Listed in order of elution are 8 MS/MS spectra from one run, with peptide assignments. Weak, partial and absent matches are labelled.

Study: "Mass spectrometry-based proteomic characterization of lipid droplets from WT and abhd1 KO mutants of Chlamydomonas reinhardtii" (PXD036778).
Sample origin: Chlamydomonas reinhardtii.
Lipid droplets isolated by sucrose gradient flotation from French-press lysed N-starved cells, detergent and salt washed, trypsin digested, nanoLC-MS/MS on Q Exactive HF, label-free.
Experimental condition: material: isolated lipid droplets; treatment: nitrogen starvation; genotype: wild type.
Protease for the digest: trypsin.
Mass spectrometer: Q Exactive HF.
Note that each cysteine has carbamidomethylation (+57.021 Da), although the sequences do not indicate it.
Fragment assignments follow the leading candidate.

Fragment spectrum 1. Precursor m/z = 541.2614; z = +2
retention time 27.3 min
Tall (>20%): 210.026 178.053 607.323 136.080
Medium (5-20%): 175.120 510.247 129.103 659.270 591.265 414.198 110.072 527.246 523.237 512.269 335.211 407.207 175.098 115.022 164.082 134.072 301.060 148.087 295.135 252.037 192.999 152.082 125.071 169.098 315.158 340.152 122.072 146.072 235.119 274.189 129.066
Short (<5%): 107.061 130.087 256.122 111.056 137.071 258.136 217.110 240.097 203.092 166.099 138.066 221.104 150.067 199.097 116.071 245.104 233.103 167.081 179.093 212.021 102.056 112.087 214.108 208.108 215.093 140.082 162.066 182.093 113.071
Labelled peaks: none made
Sequence: unassigned

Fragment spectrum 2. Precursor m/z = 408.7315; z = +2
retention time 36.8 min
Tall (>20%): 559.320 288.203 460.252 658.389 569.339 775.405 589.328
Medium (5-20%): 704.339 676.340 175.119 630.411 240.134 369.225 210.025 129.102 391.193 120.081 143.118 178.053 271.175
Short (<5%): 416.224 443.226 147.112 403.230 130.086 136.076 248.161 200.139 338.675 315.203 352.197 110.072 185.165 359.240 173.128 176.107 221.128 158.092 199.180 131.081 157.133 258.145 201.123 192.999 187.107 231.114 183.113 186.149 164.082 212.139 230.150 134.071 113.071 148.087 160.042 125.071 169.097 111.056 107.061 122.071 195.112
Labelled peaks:
- 175.119: y1 +R
- 288.203: y2 +L
- 403.230: y3 +D
- 200.139: b2 +KA
- 158.092: y1-NH3
- 271.175: y2-NH3
- 183.113: b2-NH3
Sequence: KAVDDLR
Conf.: tentative, 40%
Other candidates: other, tentative, 60%

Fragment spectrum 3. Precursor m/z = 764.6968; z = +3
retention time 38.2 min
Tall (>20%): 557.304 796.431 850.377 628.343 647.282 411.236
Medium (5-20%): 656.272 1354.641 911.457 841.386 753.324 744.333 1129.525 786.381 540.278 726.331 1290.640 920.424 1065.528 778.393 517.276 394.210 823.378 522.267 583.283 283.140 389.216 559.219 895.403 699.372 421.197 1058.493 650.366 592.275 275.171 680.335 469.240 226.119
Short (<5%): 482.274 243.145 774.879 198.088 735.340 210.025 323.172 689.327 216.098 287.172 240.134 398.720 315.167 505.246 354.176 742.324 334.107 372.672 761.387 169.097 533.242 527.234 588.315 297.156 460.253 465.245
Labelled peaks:
- 275.171: y2 +KQ
- 389.216: y3 +N
- 460.253: y4 +A
- 557.304: y5 +P
- 628.343: y6 +A
- 699.372: y7 +A
- 796.431: y8 +P
- 398.720: y8++
- 911.457: y9 +D
- 1058.493: y10 +M(+15.99)
- 1129.525: y11 +A
- 1354.641: y13 +PQ
- 774.879: y15++ +PP
- 216.098: b3 +GSA
- 315.167: b4 +V
- 533.242: b6 +AM(+15.99)
- 647.282: b8 +GG
- 744.333: b9 +P
- 841.386: b10 +P
- 540.278: y5-NH3
- 1065.528: y11-CH4SO
- 1290.640: y13-CH4SO
- 198.088: b3-H2O
- 297.156: b4-H2O
- 469.240: b6-CH4SO
- 583.283: b8-CH4SO
- 680.335: b9-CH4SO
- 726.331: b9-H2O
- 823.378: b10-H2O
- 920.424: b11-H2O
- 287.172: a4
- 505.246: a6
- 169.097: internal PA
- 226.119: internal PQ
- 240.134: internal PAA
- 243.145: internal NK
- 283.140: internal PAN
- 323.172: internal PPQ
- 334.107: internal AM(+15.99)D
- 354.176: internal APAN
- 394.210: internal PPQA
- 411.236: internal PANK
- 517.276: internal PPPPQ
- 522.267: internal PAAPAN
- 559.219: internal PQAM(+15.99)D
- 588.315: internal PPPPQA
- 656.272: internal PPQAM(+15.99)D
Sequence: GSAVAM(+15.99)GGPPPPQAM(+15.99)DPAAPANKQ
Conf.: firm, 99%

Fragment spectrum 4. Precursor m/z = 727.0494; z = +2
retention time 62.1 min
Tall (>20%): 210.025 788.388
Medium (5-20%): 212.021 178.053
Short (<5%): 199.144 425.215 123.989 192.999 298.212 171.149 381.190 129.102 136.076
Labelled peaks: none made
Sequence: unassigned

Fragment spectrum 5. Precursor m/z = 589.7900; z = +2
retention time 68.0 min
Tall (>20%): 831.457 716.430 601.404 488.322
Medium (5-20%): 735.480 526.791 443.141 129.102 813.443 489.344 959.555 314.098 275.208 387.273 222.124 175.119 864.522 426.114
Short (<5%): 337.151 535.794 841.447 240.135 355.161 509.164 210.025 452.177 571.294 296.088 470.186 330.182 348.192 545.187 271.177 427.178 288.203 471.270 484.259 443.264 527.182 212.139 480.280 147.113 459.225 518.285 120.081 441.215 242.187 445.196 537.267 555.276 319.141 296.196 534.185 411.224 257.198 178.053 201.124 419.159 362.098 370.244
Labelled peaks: none made
Sequence: no peptide assigned

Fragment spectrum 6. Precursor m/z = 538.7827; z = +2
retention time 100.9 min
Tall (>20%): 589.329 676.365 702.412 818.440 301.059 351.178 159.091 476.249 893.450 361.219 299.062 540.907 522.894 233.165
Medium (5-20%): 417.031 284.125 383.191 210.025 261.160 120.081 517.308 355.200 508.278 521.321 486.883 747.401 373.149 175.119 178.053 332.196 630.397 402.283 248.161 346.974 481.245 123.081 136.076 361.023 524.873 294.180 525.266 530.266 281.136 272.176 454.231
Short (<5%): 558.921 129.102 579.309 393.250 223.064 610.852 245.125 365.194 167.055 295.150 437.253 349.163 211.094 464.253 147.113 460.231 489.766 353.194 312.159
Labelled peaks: none made
Sequence: unidentified
Several fragments fit a peptide of similar m/z: ADWILDVSR, charge 2, m/z 537.78; its peaks: y1 175.119, y3 361.219, b3 373.149, y4 476.249, y5 589.329, y6 702.412

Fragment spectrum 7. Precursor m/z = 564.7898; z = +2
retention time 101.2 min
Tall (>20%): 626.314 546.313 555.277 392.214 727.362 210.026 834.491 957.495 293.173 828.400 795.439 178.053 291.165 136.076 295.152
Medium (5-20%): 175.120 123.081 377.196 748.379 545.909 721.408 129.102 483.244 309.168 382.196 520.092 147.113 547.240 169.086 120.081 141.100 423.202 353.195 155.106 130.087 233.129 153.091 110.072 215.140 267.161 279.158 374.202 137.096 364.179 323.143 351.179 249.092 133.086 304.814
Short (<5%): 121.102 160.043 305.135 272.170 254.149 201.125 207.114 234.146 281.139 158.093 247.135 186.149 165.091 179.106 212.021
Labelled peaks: none made
Sequence: unknown

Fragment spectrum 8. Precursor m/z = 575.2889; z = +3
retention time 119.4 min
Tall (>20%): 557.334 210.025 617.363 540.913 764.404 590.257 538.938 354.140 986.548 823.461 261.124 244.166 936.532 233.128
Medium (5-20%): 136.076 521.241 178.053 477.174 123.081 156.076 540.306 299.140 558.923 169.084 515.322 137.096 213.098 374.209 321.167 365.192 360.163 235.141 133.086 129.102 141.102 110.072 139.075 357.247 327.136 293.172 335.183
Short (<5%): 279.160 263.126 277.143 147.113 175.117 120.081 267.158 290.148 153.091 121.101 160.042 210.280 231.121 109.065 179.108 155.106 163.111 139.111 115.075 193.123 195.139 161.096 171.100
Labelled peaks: none made
Sequence: no reliable match
Several fragments fit a peptide of similar m/z: SM(+15.99)QNLANALM(+15.99)PYLPK, charge 3, m/z 574.95; its peaks: y1 147.113, y2 244.166, y3 357.247, b4 477.174, b5 590.257, y5 617.363, y6 764.404